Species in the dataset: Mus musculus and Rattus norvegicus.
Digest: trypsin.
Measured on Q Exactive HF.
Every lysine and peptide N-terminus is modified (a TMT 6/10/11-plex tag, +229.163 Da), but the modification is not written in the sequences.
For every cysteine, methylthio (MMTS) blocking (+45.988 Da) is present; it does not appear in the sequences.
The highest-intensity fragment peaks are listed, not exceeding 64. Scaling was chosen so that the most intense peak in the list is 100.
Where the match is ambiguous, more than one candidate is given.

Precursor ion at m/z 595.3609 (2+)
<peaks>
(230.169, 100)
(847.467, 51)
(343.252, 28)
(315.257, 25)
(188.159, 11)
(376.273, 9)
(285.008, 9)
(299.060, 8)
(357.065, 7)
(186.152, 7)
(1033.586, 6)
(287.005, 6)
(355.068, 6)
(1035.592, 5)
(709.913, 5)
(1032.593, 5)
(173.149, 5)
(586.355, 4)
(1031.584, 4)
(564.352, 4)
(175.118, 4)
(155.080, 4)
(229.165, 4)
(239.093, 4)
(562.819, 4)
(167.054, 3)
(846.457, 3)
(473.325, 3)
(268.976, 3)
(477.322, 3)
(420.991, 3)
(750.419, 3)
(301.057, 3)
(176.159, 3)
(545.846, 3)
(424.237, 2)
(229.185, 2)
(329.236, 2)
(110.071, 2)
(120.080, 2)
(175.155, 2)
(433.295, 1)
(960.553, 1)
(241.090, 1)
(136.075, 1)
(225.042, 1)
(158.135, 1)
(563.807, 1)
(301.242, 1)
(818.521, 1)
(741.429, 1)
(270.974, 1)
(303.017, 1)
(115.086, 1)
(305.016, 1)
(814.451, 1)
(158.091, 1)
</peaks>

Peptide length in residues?
Number of residues: 7.

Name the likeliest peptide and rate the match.
IPGESTK (0.85)

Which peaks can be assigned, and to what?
[(230.17, "intact tag"), (847.47, "y6"), (343.25, "b1"), (315.26, "a1"), (376.27, "y1"), (586.36, "p-H2O 2+"), (564.35, "y3"), (477.32, "y2"), (750.42, "y5"), (424.24, "y6 2+"), (814.45, "b6")]

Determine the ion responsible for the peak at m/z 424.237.
The peak at m/z 424.237 comes from y6 2+, that is, the last 6 residues (PGESTK), charge 2+.

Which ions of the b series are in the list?
b1 and b6.

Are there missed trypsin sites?
None present.